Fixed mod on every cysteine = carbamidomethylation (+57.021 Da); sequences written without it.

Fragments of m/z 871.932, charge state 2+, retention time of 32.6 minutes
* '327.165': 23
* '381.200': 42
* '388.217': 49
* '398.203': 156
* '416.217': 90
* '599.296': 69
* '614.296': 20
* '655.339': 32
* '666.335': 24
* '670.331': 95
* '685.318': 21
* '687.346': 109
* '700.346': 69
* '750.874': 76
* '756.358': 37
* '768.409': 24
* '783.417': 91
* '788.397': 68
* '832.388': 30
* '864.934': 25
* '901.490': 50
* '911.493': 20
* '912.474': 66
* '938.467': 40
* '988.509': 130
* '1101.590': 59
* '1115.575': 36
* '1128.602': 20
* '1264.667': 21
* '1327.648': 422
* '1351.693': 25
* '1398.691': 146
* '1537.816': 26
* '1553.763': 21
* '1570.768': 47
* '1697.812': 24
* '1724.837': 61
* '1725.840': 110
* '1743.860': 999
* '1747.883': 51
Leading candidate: ATATAPDGFQLAGFYGR
Estimated confidence: 99%
Other contenders: -
PTMs: none
Formula: C79H115N21O24
Calculated monoisotopic mass: 1741.8424 Da
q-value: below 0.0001
Observed mass: 1741.849 Da
Ions assigned: 599.296 [y5]; 670.331 [y6 +A]; 783.417 [y7 +L]; 1115.575 [y10 +GFQ]; 1327.648 [y12 +PD]; 1398.691 [y13 +A]; 1570.768 [y15 +AT]; 416.217 [b5]; 685.318 [b8 +PDG]; 832.388 [b9 +F]; 327.165 [b4-H2O]; 398.203 [b5-H2O]

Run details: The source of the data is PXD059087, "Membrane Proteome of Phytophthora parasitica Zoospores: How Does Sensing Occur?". Species: Phytophthora nicotianae. Sample details: material: zoospore flagella membrane fraction; time: zoospore stage; medium: V8 liquid medium, then 2% water agar for 7 days, zoospores released in water; extract: membrane-enriched (Mem-PER), SDS-PAGE gel band in-gel tryptic digest. Protein digestion was performed with trypsin. These spectra were measured on timsTOF Pro.